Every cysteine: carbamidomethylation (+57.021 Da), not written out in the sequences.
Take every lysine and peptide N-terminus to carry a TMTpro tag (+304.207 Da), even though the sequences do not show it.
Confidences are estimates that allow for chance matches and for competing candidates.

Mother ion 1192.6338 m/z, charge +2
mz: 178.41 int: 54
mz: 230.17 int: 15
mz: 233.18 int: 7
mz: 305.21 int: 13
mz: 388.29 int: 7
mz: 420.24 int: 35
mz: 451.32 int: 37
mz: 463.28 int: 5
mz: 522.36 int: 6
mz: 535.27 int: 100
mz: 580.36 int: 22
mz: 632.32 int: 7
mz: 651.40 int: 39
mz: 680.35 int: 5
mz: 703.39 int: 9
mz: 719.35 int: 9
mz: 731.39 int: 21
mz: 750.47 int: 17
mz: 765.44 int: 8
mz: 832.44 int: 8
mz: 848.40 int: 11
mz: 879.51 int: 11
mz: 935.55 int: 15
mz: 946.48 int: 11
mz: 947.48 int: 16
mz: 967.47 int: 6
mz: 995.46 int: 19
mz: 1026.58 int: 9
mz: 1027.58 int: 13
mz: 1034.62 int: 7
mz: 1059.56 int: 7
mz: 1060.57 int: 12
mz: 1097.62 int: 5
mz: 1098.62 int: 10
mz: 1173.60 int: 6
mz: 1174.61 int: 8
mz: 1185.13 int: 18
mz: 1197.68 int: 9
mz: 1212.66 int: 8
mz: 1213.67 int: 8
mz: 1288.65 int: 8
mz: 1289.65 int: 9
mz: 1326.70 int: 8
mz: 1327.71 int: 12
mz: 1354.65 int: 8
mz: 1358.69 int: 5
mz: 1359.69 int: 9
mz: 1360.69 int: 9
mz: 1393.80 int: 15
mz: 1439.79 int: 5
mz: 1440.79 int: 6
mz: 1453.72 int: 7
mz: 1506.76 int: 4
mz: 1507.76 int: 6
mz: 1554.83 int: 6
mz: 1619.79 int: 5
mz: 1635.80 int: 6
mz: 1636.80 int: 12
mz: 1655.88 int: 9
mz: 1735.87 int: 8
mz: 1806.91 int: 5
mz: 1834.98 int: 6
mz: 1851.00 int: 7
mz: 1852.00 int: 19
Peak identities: 305.21 [intact tag], 420.24 [b1], 451.32 [y1], 535.27 [b2], 580.36 [y2], 632.32 [b3], 651.40 [y3], 703.39 [a4], 731.39 [b4], 750.47 [y4], 832.44 [b5], 879.51 [y5], 946.48 [b6], 1026.58 [y6], 1059.56 [b7], 1097.62 [y7], 1173.60 [b8], 1358.69 [b10]
Putative IDs:
  DDPVTNLNNAFEVAEK | 99%
Modifications: only the fixed ones; Chemical formula: C92[13C]14H168N22[15N]4O35; Monoisotopic mass: 2383.2516 Da; Share of listed intensity explained: 44%; Backbone bonds with an ion: 15 of 15; Protein: Alpha-actinin-4 (ACTN4, O43707); Location: 218-233; Taxon: Homo sapiens; Neutral mass: 2383.253 Da; Order not fixed by the main ion series: none

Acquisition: Organism(s): Homo sapiens. Conditions of this sample: strain: HCT116; material: cell lysate; extract: soluble fraction after 48-58 °C heat gradient; multiplexed treatments: water control, O-acetyl-ADP-ribose, ADP-ribose, nicotinamide, NAD, AMP (1 mM each). Protease for the digest: trypsin. The measurements used Orbitrap Fusion Lumos as the mass spectrometer and HCD for fragmentation.